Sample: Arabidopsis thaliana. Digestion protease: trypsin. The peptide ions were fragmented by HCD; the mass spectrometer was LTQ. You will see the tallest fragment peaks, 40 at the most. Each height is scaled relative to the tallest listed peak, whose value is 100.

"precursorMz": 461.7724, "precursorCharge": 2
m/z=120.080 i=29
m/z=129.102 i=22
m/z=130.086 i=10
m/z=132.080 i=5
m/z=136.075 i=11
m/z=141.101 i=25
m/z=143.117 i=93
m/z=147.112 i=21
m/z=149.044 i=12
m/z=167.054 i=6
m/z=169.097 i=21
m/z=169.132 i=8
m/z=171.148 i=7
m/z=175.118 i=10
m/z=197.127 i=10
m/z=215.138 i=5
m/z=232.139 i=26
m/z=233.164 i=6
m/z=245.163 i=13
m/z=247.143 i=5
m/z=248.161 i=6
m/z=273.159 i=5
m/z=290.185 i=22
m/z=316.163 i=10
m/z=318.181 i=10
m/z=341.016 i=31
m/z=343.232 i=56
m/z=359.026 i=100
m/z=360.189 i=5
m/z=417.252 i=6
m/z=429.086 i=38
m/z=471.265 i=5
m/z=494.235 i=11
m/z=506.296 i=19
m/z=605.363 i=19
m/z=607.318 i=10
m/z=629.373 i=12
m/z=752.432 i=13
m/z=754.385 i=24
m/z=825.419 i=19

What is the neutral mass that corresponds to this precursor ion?
It is 921.530 Da, since (m/z − 1.00728) × 2 gives that value.

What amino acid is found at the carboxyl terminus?
Lysine, symbol K.

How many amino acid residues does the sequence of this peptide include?
Its length is 7 residues.

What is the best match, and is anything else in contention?
(+57.02)-LFVYPVK, very likely

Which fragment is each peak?
120.08 = immonium F, 129.10 = y1-H2O, 130.09 = y1-NH3, 136.08 = immonium Y, 143.12 = a1, 147.11 = y1, 169.13 = int. PV-CO, 197.13 = int. PV, 247.14 = int. FV, 290.19 = a2, 318.18 = b2, 343.23 = y3, 360.19 = int. VYP, 417.25 = b3, 506.30 = y4, 605.36 = y5, 752.43 = y6

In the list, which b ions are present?
b2 and b3.